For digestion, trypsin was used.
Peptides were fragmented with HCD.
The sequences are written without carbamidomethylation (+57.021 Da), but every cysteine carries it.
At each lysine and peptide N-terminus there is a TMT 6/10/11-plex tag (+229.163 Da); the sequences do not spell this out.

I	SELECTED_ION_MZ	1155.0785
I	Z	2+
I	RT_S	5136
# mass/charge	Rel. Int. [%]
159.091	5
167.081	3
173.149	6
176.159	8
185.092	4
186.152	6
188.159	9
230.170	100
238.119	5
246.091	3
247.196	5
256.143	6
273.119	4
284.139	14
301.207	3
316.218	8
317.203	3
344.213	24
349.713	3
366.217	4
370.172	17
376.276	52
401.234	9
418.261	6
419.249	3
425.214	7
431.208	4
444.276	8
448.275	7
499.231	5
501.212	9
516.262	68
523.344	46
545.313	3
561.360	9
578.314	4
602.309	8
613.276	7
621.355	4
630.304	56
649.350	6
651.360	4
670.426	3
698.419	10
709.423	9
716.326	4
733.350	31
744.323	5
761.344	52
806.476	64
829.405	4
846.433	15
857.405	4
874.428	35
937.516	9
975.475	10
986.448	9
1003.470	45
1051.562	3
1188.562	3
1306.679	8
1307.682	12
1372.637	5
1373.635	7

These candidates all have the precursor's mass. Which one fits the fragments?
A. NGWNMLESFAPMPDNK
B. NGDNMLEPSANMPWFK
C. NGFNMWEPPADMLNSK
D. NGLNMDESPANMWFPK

NGDNMLEPSANMPWFK (B).

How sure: 0.99
Annotation: 376.276 (y1), 523.344 (y2), 709.423 (y3), 806.476 (y4), 937.516 (y5), 1051.562 (y6), 1306.679 (y9), 344.213 (b1), 401.234 (b2), 516.262 (b3), 630.304 (b4), 761.344 (b5), 874.428 (b6), 1003.470 (b7), 1372.637 (b11), 499.231 (b3-NH3), 613.276 (b4-NH3), 744.323 (b5-NH3), 857.405 (b6-NH3), 986.448 (b7-NH3), 316.218 (a1), 602.309 (a4), 733.350 (a5), 846.433 (a6), 975.475 (a7), 167.081 (int(PS-H2O)), 185.092 (int(PS)), 246.091 (int(NM)), 256.143 (int(PW-CO)), 273.119 (int(SAN)), 284.139 (int(PW)), 370.172 (int(PSAN)), 431.208 (int(PWF)), 501.212 (int(PSANM)), 159.091 (imm(W)), 230.170 (whole tag), 1307.682 (y9+i), 1373.635 (b11+i)